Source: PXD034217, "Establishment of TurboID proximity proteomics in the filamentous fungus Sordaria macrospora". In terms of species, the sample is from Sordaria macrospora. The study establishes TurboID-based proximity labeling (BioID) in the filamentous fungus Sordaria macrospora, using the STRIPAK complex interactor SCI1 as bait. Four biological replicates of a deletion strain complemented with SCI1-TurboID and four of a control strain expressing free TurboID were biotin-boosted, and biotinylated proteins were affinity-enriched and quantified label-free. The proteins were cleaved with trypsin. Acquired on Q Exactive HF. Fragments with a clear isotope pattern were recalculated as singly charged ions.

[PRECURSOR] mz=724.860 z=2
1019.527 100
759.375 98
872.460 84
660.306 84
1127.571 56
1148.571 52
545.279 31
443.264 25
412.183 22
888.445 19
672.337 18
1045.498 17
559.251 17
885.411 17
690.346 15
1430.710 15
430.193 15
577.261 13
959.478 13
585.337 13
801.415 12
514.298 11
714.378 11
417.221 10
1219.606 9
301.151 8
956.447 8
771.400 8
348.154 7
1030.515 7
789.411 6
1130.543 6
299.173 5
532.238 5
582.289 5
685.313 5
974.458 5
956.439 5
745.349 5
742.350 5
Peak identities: y3+ (417.221), y4+ (545.279), y5+ (660.306), y6+ (759.375), y7+ (872.460), y8+ (1019.527), y9+ (1148.571), y10+ (1219.606), b4+ (301.151), b5+ (430.193), b6+ (577.261), b7+ (690.346), b8+ (789.411), y6-NH3+ (742.350), b5-H2O+ (412.183), b6-H2O+ (559.251), b7-H2O+ (672.337), b8-H2O+ (771.400), internal AEF (348.154)
Best hit: AGTAEFLVDQQNR
Confidence in the match: 99%
PTMs: none; Formula: C61H97N19O22; Calculated monoisotopic mass: 1447.7056 Da; Share of listed intensity explained: 69%; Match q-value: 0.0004; Protein's organism: Sordaria macrospora; Observed mass: 1447.705 Da; Cleavage: one end was not made by the enzyme; Order taken from the database: A1-T3, Q11-R13